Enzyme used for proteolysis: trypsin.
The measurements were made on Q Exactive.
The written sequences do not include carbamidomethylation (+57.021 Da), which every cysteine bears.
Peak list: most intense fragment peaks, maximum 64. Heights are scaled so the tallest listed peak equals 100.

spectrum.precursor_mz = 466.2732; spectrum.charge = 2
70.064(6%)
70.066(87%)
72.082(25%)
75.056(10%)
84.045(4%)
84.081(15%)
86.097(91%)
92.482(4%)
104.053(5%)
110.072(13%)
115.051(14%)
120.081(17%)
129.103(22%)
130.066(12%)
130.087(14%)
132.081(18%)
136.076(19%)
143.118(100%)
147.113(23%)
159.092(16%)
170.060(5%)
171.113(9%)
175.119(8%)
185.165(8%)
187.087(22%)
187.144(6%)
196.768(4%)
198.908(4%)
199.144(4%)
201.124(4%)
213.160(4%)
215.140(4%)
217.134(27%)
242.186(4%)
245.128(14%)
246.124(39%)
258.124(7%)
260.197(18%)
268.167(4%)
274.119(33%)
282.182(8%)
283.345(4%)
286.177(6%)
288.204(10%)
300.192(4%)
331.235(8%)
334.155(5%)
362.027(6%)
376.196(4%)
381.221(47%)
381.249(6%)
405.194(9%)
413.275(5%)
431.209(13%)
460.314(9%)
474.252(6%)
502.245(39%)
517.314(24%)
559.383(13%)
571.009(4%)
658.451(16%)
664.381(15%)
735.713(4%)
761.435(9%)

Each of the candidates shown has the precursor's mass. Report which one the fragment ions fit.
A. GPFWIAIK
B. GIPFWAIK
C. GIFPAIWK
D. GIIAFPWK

Answer: B, GIPFWAIK.

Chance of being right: 0.99
Peak assignments: 143.118 -> a2, 86.097 -> imm. L/I, 70.066 -> imm. P, 381.221 -> y6^2, 502.245 -> int. PFWA, 217.134 -> int. PF-CO, 517.314 -> y4, 147.113 -> y1, 129.103 -> y1-H2O, 260.197 -> y2, 120.081 -> imm. F, 159.092 -> imm. W, 84.081 -> imm. K-NH3, 664.381 -> y5, 130.087 -> y1-NH3, 245.128 -> int. PF, 431.209 -> int. PFW, 761.435 -> y6, 171.113 -> b2, 405.194 -> int. FWA, 331.235 -> y3, 258.124 -> int. WA, 334.155 -> int. FW, 242.186 -> y2-H2O, 268.167 -> b3